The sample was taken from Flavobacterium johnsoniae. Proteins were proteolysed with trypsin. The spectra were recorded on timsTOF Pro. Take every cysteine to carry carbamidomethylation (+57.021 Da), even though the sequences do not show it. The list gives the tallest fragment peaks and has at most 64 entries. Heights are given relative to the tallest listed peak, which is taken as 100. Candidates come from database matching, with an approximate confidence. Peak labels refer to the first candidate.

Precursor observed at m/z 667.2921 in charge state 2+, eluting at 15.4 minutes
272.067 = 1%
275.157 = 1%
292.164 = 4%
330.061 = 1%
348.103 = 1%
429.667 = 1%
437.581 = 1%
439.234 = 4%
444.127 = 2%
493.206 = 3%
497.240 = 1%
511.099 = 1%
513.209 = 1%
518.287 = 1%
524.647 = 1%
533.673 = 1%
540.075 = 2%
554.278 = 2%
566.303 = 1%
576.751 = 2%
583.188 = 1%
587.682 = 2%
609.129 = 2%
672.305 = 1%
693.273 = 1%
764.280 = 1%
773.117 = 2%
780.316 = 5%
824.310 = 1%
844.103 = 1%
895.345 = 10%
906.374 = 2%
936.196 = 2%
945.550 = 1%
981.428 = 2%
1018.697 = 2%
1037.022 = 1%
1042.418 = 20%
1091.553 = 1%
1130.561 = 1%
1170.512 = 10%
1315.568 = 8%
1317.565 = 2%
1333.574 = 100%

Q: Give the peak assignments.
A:
493.21	y4
780.32	y7 +SAE
895.35	y8 +D
1042.42	y9 +F
1170.51	y10 +K
292.16	b2 +YK
439.23	b3 +F
576.75	y10-H2O²⁺
1333.57	precursor

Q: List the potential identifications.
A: YKFDSAECADK
How sure: almost certain, 99%

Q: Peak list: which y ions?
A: y4, y7, y8, y9 and y10.

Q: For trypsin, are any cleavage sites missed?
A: 1; cleavage was missed after K2.